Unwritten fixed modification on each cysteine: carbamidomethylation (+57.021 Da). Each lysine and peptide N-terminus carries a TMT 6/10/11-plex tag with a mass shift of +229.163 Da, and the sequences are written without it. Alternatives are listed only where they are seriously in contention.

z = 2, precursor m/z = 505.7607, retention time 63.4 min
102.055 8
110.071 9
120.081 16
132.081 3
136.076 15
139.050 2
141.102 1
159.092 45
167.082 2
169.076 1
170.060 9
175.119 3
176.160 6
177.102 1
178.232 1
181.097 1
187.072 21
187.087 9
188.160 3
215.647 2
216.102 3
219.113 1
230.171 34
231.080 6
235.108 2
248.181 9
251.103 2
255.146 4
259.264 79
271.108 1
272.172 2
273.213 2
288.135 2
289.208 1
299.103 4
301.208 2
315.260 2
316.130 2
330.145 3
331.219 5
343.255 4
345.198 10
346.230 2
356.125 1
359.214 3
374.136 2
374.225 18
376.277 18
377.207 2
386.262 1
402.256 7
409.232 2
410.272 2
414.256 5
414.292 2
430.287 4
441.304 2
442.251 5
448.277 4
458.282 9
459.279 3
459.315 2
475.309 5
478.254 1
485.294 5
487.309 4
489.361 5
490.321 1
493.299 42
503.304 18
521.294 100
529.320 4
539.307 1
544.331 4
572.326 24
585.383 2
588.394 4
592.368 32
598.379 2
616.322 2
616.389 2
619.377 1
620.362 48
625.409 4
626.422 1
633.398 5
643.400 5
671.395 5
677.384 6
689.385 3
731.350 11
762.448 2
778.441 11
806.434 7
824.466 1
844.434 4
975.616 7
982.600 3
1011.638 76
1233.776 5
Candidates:
1. SGFVWEG 0.50
Peak identities: 102.055: Imm-E, 120.081: Imm-F, 159.092: Imm-W, 187.072: y(2)-H2O, 230.171: whole tag, 289.208: a(1), 346.230: a(2), 374.225: b(2), 493.299: a(3), 521.294: b(3), 592.368: a(4), 620.362: b(4), 778.441: a(5), 806.434: b(5)

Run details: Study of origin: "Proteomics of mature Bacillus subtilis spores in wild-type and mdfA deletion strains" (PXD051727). The specimen is from Bacillus subtilis PY79. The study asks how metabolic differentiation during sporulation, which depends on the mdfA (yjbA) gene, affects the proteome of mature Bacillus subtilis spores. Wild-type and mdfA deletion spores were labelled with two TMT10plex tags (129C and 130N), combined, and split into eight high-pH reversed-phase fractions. Recorded for this sample: strain: PY79; material: mature spores; extract: high pH reversed-phase peptide fraction; fraction: 4. Protease: trypsin. Data acquired on Orbitrap Fusion.